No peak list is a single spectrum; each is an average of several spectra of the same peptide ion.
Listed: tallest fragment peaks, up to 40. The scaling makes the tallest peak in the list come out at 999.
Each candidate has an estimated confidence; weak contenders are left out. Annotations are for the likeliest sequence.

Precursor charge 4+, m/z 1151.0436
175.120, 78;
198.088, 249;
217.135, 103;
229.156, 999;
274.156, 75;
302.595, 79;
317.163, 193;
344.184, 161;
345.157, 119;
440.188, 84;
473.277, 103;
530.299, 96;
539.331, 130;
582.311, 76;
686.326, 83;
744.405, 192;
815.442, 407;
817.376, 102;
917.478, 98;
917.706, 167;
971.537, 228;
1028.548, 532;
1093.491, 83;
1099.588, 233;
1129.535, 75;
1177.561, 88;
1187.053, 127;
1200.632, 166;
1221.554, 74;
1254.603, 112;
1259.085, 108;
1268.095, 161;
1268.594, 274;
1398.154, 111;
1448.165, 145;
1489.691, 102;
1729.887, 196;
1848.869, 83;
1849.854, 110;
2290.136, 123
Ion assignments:
175.120: y1
744.405: y8
815.442: y9
971.537: y11
1028.548: y12
1099.588: y13
1200.632: y14
440.188: b4
686.326: b6
1177.561: y25-H2O++
Assignment: Q[Gln->pyro-Glu]RGDFVM[Oxidation]FEGAQGTLLDIDHGTYPYVTSSN[Deamidated]TTAGGVATGSGLGPR
Est. probability: 50%
Alternative assignments: Q[Gln->pyro-Glu]RGDFVMFEGAQGTLLDIDHGTYP[Oxidation]YVTSSN[Deamidated]TTAGGVATGSGLGPR (confidence 5%); another sequence or form (confidence 45%)
The site of the modification is ambiguous.

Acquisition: Material from Escherichia coli was analysed. Ions fragmented via HCD.